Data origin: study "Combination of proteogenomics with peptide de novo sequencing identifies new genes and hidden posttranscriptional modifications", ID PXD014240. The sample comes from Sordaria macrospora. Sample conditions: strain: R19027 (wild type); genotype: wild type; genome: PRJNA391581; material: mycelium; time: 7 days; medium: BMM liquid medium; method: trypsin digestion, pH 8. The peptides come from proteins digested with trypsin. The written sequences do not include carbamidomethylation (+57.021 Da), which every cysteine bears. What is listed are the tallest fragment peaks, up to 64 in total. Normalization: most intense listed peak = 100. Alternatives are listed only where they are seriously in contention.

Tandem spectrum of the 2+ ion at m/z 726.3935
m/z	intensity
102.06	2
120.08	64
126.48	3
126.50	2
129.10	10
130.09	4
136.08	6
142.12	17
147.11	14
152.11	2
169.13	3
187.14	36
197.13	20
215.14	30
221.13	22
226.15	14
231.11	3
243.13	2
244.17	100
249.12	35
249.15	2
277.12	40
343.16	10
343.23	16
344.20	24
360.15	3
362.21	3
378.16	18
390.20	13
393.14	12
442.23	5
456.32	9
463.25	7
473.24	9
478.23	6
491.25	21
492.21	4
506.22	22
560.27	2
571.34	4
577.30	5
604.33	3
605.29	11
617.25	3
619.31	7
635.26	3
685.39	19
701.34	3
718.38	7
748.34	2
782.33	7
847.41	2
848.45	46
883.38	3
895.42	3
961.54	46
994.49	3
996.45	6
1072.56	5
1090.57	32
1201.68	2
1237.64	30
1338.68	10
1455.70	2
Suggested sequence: ITFELYNDIVPK
Confidence in the match: 99%
PTMs: none; Chemical formula: C69H106N14O20; Theoretical neutral mass: 1450.7708 Da; Mass error: +1.1 ppm; Intensity explained: 88%; Protein: peptidylprolyl isomerase (SMACR_06278, A0A8S9A301); Position in protein: 28-39; Organism: Sordaria macrospora; Stretches of unproven order: none
Annotation:
m/z 102.06: immonium E
m/z 120.08: immonium F
m/z 129.10: y(1)-H2O
m/z 130.09: y(1)-NH3
m/z 136.08: immonium Y
m/z 147.11: y(1)
m/z 187.14: a(2)
m/z 197.13: b(2)-H2O
m/z 215.14: b(2)
m/z 221.13: int. TF-CO
m/z 226.15: y(2)-H2O
m/z 231.11: int. TF-H2O
m/z 243.13: int. EL
m/z 244.17: y(2)
m/z 249.12: int. TF
m/z 277.12: int. FE
m/z 343.16: int. NDI
m/z 343.23: y(3)
m/z 344.20: b(3)-H2O
m/z 360.15: int. TFE-H2O
m/z 362.21: b(3)
m/z 378.16: int. TFE
m/z 390.20: int. FEL
m/z 393.14: int. YND
m/z 442.23: int. NDIV
m/z 456.32: y(4)
m/z 463.25: a(4)
m/z 473.24: b(4)-H2O
m/z 491.25: b(4)
m/z 506.22: int. LYND
m/z 571.34: y(5)
m/z 604.33: b(5)
m/z 685.39: y(6)
m/z 848.45: y(7)
m/z 961.54: y(8)
m/z 996.45: b(8)
m/z 1072.56: y(9)-H2O
m/z 1090.57: y(9)
m/z 1237.64: y(10)
m/z 1338.68: y(11)